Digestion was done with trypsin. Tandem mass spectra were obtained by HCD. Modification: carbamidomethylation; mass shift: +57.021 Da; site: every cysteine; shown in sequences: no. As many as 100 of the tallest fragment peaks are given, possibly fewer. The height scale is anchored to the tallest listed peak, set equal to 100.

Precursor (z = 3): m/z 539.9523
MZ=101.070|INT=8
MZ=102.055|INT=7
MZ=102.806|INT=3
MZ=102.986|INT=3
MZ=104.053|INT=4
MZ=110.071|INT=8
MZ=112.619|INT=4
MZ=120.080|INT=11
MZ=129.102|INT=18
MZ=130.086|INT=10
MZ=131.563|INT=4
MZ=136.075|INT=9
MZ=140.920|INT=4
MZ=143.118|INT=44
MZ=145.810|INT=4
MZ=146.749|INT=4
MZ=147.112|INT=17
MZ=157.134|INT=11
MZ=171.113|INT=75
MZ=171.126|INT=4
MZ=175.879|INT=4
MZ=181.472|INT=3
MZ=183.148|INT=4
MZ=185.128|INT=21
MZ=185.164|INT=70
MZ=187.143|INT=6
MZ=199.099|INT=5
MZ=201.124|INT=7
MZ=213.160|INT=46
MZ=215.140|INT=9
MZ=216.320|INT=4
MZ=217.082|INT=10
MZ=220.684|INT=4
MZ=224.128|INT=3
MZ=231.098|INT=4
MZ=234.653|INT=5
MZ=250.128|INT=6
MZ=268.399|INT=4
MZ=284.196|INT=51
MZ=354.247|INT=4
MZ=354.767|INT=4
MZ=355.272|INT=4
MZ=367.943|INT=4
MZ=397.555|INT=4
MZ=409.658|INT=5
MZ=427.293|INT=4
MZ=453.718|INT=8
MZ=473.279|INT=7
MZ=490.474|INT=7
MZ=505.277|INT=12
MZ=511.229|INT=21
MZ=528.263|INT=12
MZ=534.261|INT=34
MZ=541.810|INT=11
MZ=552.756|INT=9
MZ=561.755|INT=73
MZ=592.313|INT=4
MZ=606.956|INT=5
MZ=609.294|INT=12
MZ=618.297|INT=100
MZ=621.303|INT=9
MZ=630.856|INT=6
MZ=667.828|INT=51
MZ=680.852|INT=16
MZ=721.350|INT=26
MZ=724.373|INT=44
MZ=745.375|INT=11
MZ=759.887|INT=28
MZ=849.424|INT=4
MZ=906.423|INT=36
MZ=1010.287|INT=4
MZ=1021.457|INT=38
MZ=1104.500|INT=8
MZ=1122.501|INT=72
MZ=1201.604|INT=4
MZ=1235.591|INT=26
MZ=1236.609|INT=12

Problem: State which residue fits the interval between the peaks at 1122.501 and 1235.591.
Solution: Observed difference: 113.090. Matching residue: leucine or isoleucine (L/I). Residue mass: 113.084.

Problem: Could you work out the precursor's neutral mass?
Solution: Using (m/z − 1.00728) × 3, the mass is 1616.835 Da.

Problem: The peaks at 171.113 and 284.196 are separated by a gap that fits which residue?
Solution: The distance between the peaks is 113.083, which fits the residue mass of leucine or isoleucine (L/I), 113.084.

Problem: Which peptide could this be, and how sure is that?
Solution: VALVITDGQTDSRDK (99%)

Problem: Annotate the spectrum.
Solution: 147.112 = y1; 505.277 = y4; 721.350 = y6; 906.423 = y8; 453.718 = y8^2+; 1021.457 = y9; 511.229 = y9^2+; 1122.501 = y10; 561.755 = y10^2+; 1235.591 = y11; 618.297 = y11^2+; 667.828 = y12^2+; 724.373 = y13^2+; 759.887 = y14^2+; 171.113 = b2; 284.196 = b3; 129.102 = y1-H2O; 130.086 = y1-NH3; 1104.500 = y10-H2O; 552.756 = y10-H2O^2+; 609.294 = y11-H2O^2+; 143.118 = a2; 157.134 = internal AL-CO; 185.128 = internal AL; 185.164 = internal LV-CO; 187.143 = internal IT-CO; 213.160 = internal LV; 215.140 = internal IT; 217.082 = internal TD; 427.293 = internal LVIT; 101.070 = imm Q

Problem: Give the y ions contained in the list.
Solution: y1, y4, y6, y8, y9, y10, y11, y12, y13 and y14.

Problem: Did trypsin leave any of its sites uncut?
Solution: Number missed: 1, directly after R13.

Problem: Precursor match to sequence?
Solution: That is an error of -1.2 ppm, since the calculated m/z is 539.9529.

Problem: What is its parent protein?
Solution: Collagen alpha-1(XXVIII) chain (COL28A1, Q2UY09), residues 898 to 912.